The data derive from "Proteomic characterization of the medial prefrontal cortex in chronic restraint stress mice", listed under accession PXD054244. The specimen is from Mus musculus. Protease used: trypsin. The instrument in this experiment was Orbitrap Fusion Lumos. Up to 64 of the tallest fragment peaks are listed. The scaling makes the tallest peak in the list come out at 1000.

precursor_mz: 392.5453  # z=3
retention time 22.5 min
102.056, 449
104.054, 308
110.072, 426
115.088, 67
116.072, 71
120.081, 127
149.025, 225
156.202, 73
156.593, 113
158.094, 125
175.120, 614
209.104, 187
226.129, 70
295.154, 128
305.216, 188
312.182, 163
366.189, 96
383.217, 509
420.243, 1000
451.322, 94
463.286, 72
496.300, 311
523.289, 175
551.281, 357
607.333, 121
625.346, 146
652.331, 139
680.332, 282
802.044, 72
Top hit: (+304.21)-DMELAHR (99%)
Modified residues: a TMTpro tag on the N-terminus
Formula: C43[13C]7H83N13[15N]2O15S
Calculated monoisotopic mass: 1174.6089 Da
Error: +4.4 ppm
Share of listed intensity explained: 87%
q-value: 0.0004
Source protein: Rho guanine nucleotide exchange factor 11 (Arhgef11, Q68FM7)
Protein's organism: Mus musculus
Peaks accounted for:
102.056 E immonium
104.054 M immonium
110.072 H immonium
156.593 y2++
158.094 y1-NH3
175.120 y1
209.104 int(AH)
295.154 y2-NH3
305.216 intact tag
312.182 y2
366.189 y3-NH3
383.217 y3
420.243 b1
496.300 y4
523.289 a2
551.281 b2
607.333 y5-H2O
625.346 y5
652.331 a3
680.332 b3